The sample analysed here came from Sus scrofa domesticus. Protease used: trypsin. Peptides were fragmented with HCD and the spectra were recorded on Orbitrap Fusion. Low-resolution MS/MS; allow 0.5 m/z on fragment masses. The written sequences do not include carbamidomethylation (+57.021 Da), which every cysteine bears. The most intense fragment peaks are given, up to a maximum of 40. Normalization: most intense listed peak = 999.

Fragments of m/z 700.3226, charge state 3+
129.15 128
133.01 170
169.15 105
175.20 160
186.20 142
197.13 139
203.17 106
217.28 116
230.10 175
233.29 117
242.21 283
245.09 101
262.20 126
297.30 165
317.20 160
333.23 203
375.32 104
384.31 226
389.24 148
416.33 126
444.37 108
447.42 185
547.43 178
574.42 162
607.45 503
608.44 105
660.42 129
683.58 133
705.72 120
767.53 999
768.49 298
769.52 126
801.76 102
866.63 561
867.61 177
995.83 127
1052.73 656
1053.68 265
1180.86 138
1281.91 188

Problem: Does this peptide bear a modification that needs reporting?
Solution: No, none.

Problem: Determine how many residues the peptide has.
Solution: 19 residues long.

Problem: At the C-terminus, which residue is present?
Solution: It is arginine (R).

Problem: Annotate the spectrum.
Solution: 175.20 (y1), 333.23 (y3), 447.42 (y4), 607.45 (y5), 767.53 (y6), 384.31 (y6(2+)), 866.63 (y7), 995.83 (y8), 1052.73 (y9), 1180.86 (y10), 1281.91 (y11), 129.15 (b2), 242.21 (b3), 444.37 (b5), 705.72 (b7), 416.33 (a5), 608.44 (y5+i), 768.49 (y6+i), 867.61 (y7+i), 1053.68 (y9+i)

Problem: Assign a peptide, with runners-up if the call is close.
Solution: GALMANFLTQGEVCCNGTR (confidence 0.99)

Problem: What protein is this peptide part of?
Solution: 4-trimethylaminobutyraldehyde dehydrogenase (ALDH9A1, Q29228), residues 275 to 293.

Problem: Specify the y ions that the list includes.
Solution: y1, y3, y4, y5, y6, y7, y8, y9, y10 and y11.

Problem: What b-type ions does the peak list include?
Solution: b2, b3, b5 and b7.